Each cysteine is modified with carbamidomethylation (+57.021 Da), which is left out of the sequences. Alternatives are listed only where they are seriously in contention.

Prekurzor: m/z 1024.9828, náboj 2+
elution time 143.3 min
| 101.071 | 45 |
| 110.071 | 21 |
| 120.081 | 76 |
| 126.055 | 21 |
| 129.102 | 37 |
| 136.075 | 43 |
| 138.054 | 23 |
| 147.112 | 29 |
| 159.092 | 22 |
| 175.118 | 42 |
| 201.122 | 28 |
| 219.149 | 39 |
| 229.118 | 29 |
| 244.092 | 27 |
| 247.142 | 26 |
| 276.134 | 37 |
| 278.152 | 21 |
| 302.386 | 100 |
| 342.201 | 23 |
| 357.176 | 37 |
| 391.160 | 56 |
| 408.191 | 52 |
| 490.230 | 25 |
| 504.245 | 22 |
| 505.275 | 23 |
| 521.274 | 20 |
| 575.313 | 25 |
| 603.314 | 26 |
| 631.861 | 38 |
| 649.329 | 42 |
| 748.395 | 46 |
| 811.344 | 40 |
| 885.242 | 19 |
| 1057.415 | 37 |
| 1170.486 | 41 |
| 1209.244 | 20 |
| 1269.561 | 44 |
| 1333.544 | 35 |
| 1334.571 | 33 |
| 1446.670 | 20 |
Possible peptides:
* VFQDLLYLMDWM(ox)AEMK	95%
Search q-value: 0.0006; Neutral mass: 2047.951 Da; Stretches of unproven order: V1-F2, Q3-D4, M9-D10, W11-E14
Interpreted peaks: 101.071 immonium Q, 120.081 immonium F, 129.102 y1-H2O, 136.075 immonium Y, 147.112 y1, 159.092 immonium W, 219.149 a2, 247.142 b2, 278.152 y2, 342.201 int DLL, 357.176 int QDL, 391.160 int FQD, 408.191 int YLM, 490.230 b4, 504.245 int FQDL, 521.274 int LYLM, 575.313 a5, 603.314 b5, 811.344 y6, 1057.415 y8, 1170.486 y9, 1269.561 y10-CH4SO, 1333.544 y10, 1446.670 y11

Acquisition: Species listed for the study: Mus musculus and Rattus norvegicus. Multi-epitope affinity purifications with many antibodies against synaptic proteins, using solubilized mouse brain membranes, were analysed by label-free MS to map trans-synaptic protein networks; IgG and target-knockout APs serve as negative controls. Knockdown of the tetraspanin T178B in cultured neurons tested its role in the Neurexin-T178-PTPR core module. Sample details: material: brain membrane fraction; treatment: none (input membranes); method: Q Exactive HF-X, HCD top25. Proteins were subjected to digestion with trypsin. The spectra were recorded with HCD fragmentation.